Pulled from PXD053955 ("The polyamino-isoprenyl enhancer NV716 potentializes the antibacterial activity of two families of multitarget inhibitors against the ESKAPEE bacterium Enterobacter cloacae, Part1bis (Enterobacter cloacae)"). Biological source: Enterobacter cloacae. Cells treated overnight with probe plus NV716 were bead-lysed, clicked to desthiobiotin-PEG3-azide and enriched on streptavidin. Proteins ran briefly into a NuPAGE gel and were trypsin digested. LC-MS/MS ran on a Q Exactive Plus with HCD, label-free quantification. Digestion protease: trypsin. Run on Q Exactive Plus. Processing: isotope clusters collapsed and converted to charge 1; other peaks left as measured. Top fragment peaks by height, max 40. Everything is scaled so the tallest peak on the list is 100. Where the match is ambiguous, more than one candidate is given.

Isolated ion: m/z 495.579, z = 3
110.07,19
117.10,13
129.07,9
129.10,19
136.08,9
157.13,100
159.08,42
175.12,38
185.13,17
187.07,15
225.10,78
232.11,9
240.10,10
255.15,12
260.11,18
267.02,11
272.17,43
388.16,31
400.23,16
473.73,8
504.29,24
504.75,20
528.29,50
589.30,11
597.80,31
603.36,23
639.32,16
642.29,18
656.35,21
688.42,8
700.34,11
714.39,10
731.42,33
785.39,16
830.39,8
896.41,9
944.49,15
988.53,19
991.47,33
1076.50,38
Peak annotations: 175.12: y1, 272.17: y2, 400.23: y3, 528.29: y4, 656.35: y5, 785.39: y6, 1076.50: y8, 185.13: b2, 700.34: b6, 255.15: y2-NH3, 639.32: y5-NH3, 896.41: y7-NH3, 642.29: y10-NH3 2+, 157.13: a2, 225.10: internal SH, 388.16: internal SHY, 110.07: imm H, 136.08: imm Y
ID: AISHYQEQQQPR
Estimated confidence: secure, 99%
Modifications: none
Elemental formula: C63H97N21O21
Matched intensity: 58%
Bond coverage: 8 of 11
Measured neutral mass: 1483.715 Da
Order not fixed by the main ion series: A1-I2, S3-H4, Y5-Q6